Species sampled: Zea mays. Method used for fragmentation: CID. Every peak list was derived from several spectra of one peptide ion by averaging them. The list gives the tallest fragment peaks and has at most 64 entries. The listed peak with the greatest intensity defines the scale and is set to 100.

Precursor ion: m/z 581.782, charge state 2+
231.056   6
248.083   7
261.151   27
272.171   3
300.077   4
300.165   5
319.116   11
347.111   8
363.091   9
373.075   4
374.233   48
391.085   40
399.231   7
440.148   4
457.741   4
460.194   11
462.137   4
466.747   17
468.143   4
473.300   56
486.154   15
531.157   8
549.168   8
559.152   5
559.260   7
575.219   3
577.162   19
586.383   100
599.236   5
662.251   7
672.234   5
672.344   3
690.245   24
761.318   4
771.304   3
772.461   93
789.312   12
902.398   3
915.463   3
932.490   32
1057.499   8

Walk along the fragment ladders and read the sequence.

Neutral precursor mass: 1161.549 Da, from m/z 581.782 at charge 2+.

For the y series, read from the C-terminus and start from water plus a proton (19.018):
y? 261.151: +242.133 = maybe E + L/I, or K + N; order not shown
y? 374.233: +113.082 = L/I
y? 473.300: +99.067 = V
y? 586.383: +113.083 = L/I
y? 772.461: +186.078 = W
y? 932.490: +160.029 = maybe C + G; order not shown
Spacing between the final y ion and MH+: 230.07 = perhaps D + D

b ions in order from the N-terminus, measured from a proton (1.007):
b2 231.056: +230.049 = perhaps D + D
b? 391.085: +160.029 = maybe C + G; order not shown
b? 577.162: +186.077 = W
b? 690.245: +113.083 = L/I
b? 789.312: +99.067 = V
b? 902.398: +113.086 = L/I
The whole peptide (MH+ - H2O) lies 242.15 above the last b ion, matching maybe K + N; order not shown

The steps fix <230.049><160.029>WLVL<242.133>, where a mass stands for residues that they leave open. L is written for L/I.

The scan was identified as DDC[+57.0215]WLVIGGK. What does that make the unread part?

230.049: DD, 230.054 by calculation
160.029: C[+57.0215], 160.031 by calculation
242.133: GGK, 242.138 by calculation
Total: 1161.549 Da calculated, 1161.549 Da from the precursor.

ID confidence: 0.99
Assignments: 586.383 [y6], 772.461 [y7], 473.300 [y5], 374.233 [y4], 391.085 [b3], 932.490 [y8], 261.151 [y3], 690.245 [b5], 577.162 [b4], 466.747 [y8++], 789.312 [b6], 319.116 [int C[+57.0215]W-CO], 460.194 [int C[+57.0215]WL], 363.091 [a3], 347.111 [int C[+57.0215]W], 549.168 [a4], 559.260 [int C[+57.0215]WLV], 662.251 [a5], 399.231 [int WLV], 231.056 [b2], 672.234 [b5-H2O], 300.165 [int WL], 559.152 [b4-H2O], 373.075 [b3-H2O], 761.318 [a6], 462.137 [int DC[+57.0215]W], 272.171 [int WL-CO], 575.219 [int DC[+57.0215]WL], 771.304 [b6-H2O], 915.463 [y8-NH3], 902.398 [b7]